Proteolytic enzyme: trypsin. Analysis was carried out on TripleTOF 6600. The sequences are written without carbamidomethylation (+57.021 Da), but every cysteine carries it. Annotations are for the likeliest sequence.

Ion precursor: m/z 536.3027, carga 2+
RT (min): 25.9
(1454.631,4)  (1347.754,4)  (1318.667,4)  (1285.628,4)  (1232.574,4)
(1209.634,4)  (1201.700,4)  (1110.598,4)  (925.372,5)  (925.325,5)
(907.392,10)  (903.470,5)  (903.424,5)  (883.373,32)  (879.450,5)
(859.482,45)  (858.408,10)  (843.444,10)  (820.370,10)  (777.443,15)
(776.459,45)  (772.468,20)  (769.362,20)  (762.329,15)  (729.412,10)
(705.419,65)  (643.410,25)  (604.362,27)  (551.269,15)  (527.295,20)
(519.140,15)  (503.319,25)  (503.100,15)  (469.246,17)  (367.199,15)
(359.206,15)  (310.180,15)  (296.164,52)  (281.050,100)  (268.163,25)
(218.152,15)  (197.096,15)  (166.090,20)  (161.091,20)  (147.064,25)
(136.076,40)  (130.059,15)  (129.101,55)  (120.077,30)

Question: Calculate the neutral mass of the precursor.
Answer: That works out to 1070.591 Da: (m/z − 1.00728) × 2.

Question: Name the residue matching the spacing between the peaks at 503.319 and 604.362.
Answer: The match is threonine (T): gap 101.043, residue mass 101.048.

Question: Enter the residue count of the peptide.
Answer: 11 amino acid residues.

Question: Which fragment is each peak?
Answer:
  218.152 y2 +AK
  503.319 y5 +TAL
  604.362 y6 +T
  705.419 y7 +T
  776.459 y8 +A
  296.164 b3 +(-17.03)-QAI
  367.199 b4 +A
  268.163 a3
  527.295 precursor-H2O++

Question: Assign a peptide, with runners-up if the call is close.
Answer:
* (-17.03)-QAIATTTALAK (0.90)

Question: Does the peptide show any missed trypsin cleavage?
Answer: The peptide contains none.